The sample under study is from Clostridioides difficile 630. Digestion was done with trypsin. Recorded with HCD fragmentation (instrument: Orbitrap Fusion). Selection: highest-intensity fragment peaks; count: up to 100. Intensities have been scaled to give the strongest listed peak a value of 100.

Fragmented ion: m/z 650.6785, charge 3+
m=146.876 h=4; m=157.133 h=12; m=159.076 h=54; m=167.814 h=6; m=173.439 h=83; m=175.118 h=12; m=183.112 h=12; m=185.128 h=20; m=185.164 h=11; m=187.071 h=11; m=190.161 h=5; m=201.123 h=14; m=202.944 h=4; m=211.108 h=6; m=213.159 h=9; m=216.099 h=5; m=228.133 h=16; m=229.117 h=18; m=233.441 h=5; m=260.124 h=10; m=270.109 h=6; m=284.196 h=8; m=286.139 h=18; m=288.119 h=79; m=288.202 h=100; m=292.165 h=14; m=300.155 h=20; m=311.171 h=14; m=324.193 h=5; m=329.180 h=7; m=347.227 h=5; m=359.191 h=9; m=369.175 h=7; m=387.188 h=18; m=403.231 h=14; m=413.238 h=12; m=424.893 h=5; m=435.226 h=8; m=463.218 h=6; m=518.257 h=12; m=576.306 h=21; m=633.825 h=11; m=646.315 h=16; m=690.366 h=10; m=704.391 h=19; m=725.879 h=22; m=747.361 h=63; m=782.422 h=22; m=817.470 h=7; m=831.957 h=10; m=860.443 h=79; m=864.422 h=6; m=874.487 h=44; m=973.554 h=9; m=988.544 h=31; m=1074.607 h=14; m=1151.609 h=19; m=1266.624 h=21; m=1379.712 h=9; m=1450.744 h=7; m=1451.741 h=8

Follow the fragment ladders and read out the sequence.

Precursor at m/z 650.6785 and 3+, hence neutral mass 1949.014 Da.

y ions, from the C-terminus, starting at water plus a proton (19.018):
y1 175.118: +156.100 = R
y2 288.202: +113.084 = L/I
y3 403.231: +115.029 = D
y4 518.257: +115.026 = D
y5 646.315: +128.058 = Q
y6 747.361: +101.046 = T
y7 860.443: +113.082 = L/I
y8 988.544: +128.101 = K
y9 1151.609: +163.065 = Y
y10 1266.624: +115.015 = D
y11 1379.712: +113.088 = L/I
y12 1450.744: +71.032 = A
Spacing between the final y ion and MH+: 499.28 = a gap that this step does not resolve

b series (read from the N-terminus; start 1.007, a proton):
b2 159.076: +158.069 = a gap that may be A + S, or G + T (this step gives no order)
b3 288.119: +129.043 = E
b4 387.188: +99.069 = V

From b 387.188, y 1450.744 and the neutral mass: 113.10 = L/I

Sequence with mass gaps: {158.069}EVLALDYKLTQDDLR. L is written for L/I.

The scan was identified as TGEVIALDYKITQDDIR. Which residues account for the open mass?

TG weighs 158.069, for the gap of 158.069.
Its calculated mass is 1949.011 Da, and the precursor gives 1949.014.

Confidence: 0.99
Fragment assignments: 157.133: internal-IA-CO, 159.076: b2+, 175.118: y1+, 185.128: internal-IA, 185.164: internal-VI-CO, 187.071: internal-GE, 201.123: internal-EV-CO, 211.108: internal-EV-H2O, 213.159: internal-VI, 229.117: internal-EV, 260.124: a3+, 270.109: b3-H2O+, 284.196: internal-VIA, 286.139: internal-GEV, 288.119: b3+, 288.202: y2+, 292.165: internal-YK, 300.155: internal-ALD, 359.191: a4+, 369.175: b4-H2O+, 387.188: b4+, 403.231: y3+, 413.238: internal-EVIA, 463.218: internal-ALDY, 518.257: y4+, 576.306: y9++, 633.825: y10++, 646.315: y5+, 690.366: y11++, 725.879: y12++, 747.361: y6+, 782.422: y13++, 831.957: y14++, 860.443: y7+, 988.544: y8+, 1151.609: y9+, 1266.624: y10+, 1379.712: y11+, 1450.744: y12+, 1451.741: y12+ isotope
Probable second peptide in the scan: LNTVGIDLETVK [z=2] - 228.133: b2+, 329.180: b3+, 347.227: y3+, 817.470: y7+, 874.487: y8+, 973.554: y9+, 1074.607: y10+